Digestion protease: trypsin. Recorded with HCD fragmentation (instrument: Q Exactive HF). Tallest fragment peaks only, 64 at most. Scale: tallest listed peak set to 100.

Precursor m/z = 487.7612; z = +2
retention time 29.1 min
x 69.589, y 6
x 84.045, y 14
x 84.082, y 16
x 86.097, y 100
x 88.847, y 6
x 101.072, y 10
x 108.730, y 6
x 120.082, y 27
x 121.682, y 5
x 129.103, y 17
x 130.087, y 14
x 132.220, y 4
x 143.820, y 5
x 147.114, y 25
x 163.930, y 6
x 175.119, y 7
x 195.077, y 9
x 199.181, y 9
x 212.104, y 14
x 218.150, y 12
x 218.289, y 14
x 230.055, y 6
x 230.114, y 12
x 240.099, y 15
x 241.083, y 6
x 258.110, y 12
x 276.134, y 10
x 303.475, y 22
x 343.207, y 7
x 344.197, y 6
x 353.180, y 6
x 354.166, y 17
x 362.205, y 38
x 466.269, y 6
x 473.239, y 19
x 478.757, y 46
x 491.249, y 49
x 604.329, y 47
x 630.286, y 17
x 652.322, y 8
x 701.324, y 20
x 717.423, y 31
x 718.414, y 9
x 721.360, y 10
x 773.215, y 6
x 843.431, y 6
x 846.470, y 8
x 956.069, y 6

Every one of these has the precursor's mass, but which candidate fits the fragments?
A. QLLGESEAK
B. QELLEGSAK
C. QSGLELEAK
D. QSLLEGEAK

Option: B; peptide: QELLEGSAK. Series b and y, matched ions: 3 for A, 8 for B, 3 for C and 3 for D.

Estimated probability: 99%
Peak identities:
| m/z | ion |
|---|---|
| 84.045 | imm. E-H2O |
| 84.082 | imm. K-NH3 |
| 86.097 | imm. L/I |
| 101.072 | a1+ |
| 129.103 | y1-H2O+ |
| 130.087 | y1-NH3+ |
| 147.114 | y1+ |
| 218.150 | y2+ |
| 230.114 | a2+ |
| 240.099 | b2-H2O+ |
| 241.083 | b2-NH3+ |
| 258.110 | b2+ |
| 344.197 | y4-H2O+ |
| 353.180 | b3-H2O+ |
| 354.166 | b3-NH3+ |
| 362.205 | y4+ |
| 466.269 | b4-H2O+ |
| 473.239 | y5-H2O+ |
| 478.757 | prec-H2O++ |
| 491.249 | y5+ |
| 604.329 | y6+ |
| 652.322 | b6-H2O+ |
| 717.423 | y7+ |
| 846.470 | y8+ |